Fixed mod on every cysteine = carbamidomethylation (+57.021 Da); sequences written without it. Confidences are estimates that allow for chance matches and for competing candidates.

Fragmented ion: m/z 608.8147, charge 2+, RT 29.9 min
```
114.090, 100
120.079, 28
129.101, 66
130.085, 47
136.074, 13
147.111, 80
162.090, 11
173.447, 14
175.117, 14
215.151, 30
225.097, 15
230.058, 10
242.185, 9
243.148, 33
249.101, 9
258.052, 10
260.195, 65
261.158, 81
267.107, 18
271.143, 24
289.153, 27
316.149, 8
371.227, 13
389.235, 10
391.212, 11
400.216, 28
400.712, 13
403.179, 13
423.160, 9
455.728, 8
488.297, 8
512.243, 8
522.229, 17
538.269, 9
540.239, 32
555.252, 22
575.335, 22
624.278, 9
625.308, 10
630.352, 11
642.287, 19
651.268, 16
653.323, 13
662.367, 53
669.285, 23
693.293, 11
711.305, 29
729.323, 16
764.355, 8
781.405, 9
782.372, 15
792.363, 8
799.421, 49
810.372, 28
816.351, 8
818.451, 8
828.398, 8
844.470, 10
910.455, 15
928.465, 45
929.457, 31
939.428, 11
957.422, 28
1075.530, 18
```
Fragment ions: 147.111 [y1 +K], 260.195 [y2 +L], 389.235 [y3 +E], 488.297 [y4 +V], 575.335 [y5 +S], 662.367 [y6 +S], 799.421 [y7 +H], 400.216 [y7²⁺], 928.465 [y8 +E], 1075.530 [y9 +F], 538.269 [y9²⁺], 289.153 [b2 +[Acetyl]-VF], 555.252 [b4 +EH], 642.287 [b5 +S], 729.323 [b6 +S], 957.422 [b8 +VE], 129.101 [y1-H2O], 130.085 [y1-NH3], 242.185 [y2-H2O], 371.227 [y3-H2O], 781.405 [y7-H2O], 391.212 [y7-H2O²⁺], 910.455 [y8-H2O], 455.728 [y8-H2O²⁺], 271.143 [b2-H2O], 624.278 [b5-H2O], 711.305 [b6-H2O], 810.372 [b7-H2O], 939.428 [b8-H2O], 114.090 [a1], 261.158 [a2], 225.097 [int(HS)], 267.107 [int(EH)], 316.149 [int(SVE)], 403.179 [int(SSVE)], 120.079 [Imm-F]
Sequence: [Acetyl]-VFEHSSVELK
Match confidence: 0.90
Other contenders: -
Theoretical neutral mass: 1215.6136 Da
Precursor mass error: +1.1 ppm
Matched intensity: 72%
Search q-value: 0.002
Observed mass: 1215.615 Da
Order taken from the database: none

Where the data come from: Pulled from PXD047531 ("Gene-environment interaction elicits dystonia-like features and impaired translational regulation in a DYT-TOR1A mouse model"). Sampled organism(s): Mus musculus. Sample conditions: material: cerebral cortex; treatment: naive (no nerve injury); fraction: 5. Digested with trypsin. Acquisition: HCD on Orbitrap Fusion.